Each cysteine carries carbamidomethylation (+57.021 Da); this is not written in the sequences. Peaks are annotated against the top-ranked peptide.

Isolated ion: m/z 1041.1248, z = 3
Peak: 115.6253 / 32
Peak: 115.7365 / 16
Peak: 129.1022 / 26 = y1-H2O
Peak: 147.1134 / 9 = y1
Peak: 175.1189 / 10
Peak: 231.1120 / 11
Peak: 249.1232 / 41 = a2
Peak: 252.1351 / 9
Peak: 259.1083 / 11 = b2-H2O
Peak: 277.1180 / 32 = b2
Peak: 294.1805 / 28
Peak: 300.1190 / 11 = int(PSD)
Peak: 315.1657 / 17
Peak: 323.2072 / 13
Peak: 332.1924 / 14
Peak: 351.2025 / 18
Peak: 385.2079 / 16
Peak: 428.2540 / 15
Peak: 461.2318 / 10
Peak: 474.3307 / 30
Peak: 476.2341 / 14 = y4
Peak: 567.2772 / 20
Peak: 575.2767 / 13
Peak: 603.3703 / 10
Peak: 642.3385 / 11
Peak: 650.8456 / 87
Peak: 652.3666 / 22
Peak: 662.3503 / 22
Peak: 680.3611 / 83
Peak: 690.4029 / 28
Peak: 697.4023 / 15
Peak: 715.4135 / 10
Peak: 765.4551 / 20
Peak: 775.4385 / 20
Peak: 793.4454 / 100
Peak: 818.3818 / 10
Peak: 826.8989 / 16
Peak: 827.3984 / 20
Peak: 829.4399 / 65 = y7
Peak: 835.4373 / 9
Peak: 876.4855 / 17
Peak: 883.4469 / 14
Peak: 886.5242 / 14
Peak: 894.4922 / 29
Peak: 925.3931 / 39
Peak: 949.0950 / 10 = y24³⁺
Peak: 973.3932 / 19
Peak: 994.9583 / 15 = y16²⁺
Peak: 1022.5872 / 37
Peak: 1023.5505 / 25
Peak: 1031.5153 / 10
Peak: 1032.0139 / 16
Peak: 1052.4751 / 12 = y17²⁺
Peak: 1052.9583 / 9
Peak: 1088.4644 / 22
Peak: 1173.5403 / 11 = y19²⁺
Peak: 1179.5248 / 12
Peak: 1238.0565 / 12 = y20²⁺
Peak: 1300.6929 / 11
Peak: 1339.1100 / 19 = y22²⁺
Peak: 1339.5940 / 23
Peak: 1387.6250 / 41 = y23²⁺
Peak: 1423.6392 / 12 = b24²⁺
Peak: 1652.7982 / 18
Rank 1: EFAPSDEELDSYRHGEEWDPQKAEEK
Chance of being right: 0.90
Calculated monoisotopic mass: 3120.3585 Da
Error: -1.9 ppm
Explained intensity: 24%
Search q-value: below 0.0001
From protein: Sperm-associated antigen 7 (Spag7, Q7TNE3)
Location: 110-135
Organism: Mus musculus
Order not fixed by the main ion series: E1-F2, S5-D6, E8-L9, S11-D19, P20-K22, A23-E24

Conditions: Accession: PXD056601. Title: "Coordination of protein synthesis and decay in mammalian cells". Biological source: Mus musculus. Proteins were proteolysed with trypsin. Run on Orbitrap Exploris 480, fragmented with HCD.